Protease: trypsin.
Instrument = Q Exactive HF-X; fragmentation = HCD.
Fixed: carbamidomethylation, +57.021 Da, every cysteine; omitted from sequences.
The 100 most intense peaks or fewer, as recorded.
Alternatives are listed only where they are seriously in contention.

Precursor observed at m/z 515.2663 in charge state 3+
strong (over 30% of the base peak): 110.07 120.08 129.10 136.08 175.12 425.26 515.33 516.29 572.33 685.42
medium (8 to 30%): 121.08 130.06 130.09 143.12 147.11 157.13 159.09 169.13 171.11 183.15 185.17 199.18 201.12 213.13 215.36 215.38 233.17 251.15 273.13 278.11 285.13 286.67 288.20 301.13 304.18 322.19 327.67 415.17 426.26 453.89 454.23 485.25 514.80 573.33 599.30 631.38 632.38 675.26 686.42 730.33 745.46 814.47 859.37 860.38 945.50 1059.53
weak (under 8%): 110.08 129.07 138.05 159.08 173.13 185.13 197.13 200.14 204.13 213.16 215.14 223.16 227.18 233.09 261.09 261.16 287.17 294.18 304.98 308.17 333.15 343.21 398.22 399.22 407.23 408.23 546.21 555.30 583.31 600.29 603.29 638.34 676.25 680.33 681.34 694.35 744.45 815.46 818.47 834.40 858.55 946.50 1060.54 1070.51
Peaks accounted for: y1 +R 175.12, y2 +L 288.20, y3 +H 425.26, y3++ 213.13, y4 +F 572.33, y4++ 286.67, y5 +I 685.42, y5++ 343.21, y7 +ME 945.50, y8 +N 1059.53, y10++ +HY 680.33, y10+++ 453.89, b2 +AL 185.13, b3 +H 322.19, b4 +Y 485.25, b5 +N 599.30, b6 +M 730.33, b7 +E 859.37, y4-NH3 555.30, y9-NH3++ 603.29, b3-H2O 304.18, a2 157.13, internal LH-CO 223.16, internal ME-CO 233.09, internal IF-CO 233.17, internal LH 251.15, internal ME 261.09, internal IF 261.16, internal HY-CO 273.13, internal YN 278.11, internal FH 285.13, internal HY 301.13, internal IFH 398.22, internal HYN 415.17, internal HYNM 546.21, H immonium 110.07, F immonium 120.08, Y immonium 136.08, F immonium isotope 121.08, y4++ isotope 287.17, y3 isotope 426.26, y10+++ isotope 454.23, y4 isotope 573.33, y5 isotope 686.42, b7 isotope 860.38, y7 isotope 946.50, y8 isotope 1060.54
ID: ALHYNMEIFHLR
Est. probability: 99%
Modified residues: none | Matched intensity: 64% | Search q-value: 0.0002 | Neutral mass: 1542.777 Da | Order not fixed by the main ion series: A1-L2